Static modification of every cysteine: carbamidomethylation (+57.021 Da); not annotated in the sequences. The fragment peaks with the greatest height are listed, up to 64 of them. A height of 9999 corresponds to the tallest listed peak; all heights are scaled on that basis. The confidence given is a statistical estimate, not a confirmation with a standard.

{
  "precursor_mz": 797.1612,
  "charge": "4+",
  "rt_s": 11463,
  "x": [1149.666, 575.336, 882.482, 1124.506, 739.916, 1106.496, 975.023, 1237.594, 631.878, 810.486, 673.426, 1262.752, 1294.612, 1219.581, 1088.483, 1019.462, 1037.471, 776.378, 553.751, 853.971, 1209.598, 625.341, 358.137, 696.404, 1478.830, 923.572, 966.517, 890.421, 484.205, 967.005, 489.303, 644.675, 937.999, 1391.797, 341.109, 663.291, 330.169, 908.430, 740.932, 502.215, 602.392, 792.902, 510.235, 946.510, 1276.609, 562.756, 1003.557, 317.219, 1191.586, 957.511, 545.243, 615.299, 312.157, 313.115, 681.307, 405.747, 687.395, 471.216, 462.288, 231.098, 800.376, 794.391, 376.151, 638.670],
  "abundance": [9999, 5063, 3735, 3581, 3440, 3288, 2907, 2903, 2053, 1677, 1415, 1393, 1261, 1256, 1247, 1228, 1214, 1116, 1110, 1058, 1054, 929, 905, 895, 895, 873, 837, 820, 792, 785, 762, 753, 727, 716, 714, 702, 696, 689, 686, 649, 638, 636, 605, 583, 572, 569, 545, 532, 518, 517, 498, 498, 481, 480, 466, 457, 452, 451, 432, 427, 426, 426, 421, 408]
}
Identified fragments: y3+ at 317.219, y5+ at 489.303, y6+ at 602.392, y7+ at 673.426, y8+ at 810.486, y8++ at 405.747, y9+ at 923.572, y9++ at 462.288, y11+ at 1149.666, y11++ at 575.336, y12+ at 1262.752, y12++ at 631.878, y13+ at 1391.797, y13++ at 696.404, y14+ at 1478.830, y14++ at 739.916, y16++ at 853.971, y17++ at 882.482, y18++ at 946.510, y19++ at 975.023, b2+ at 231.098, b5+ at 681.307, b6+ at 794.391, b7+ at 908.430, b8+ at 1037.471, b9+ at 1124.506, b9++ at 562.756, b10+ at 1237.594, b11+ at 1294.612, y13-H2O++ at 687.395, y18-NH3++ at 937.999, y19-NH3++ at 966.517, b3-H2O+ at 376.151, b5-H2O+ at 663.291, b6-H2O+ at 776.378, b7-H2O+ at 890.421, b8-H2O+ at 1019.462, b8-H2O++ at 510.235, b9-H2O+ at 1106.496, b9-H2O++ at 553.751, b10-H2O+ at 1219.581, b11-H2O+ at 1276.609, a10+ at 1209.598, p-NH3++++ at 792.902, int ESI-H2O at 312.157, int ESI at 330.169, int GQGD at 358.137
Hits: {"ETYMRINESIGQGDLSELPELHALTAGLK": 0.99}
Formula: C138H225N37O47S; Monoisotopic mass: 3184.6074 Da; Share of listed intensity explained: 86%; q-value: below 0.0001; Precursor neutral mass: 3184.616 Da; Order taken from the database: E1-T2, Y3-R5, D14-L15, P19-E20, T25-A26, G27-K29

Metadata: The sample is from Mus musculus. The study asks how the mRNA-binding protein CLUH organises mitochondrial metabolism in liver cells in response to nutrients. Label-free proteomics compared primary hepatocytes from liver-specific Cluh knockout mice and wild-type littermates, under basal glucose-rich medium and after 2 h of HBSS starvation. Experimental condition: material: primary hepatocytes; genotype: liver-specific Cluh knockout. Enzyme used for proteolysis: trypsin. Fragmentation by HCD; spectra measured on Q Exactive.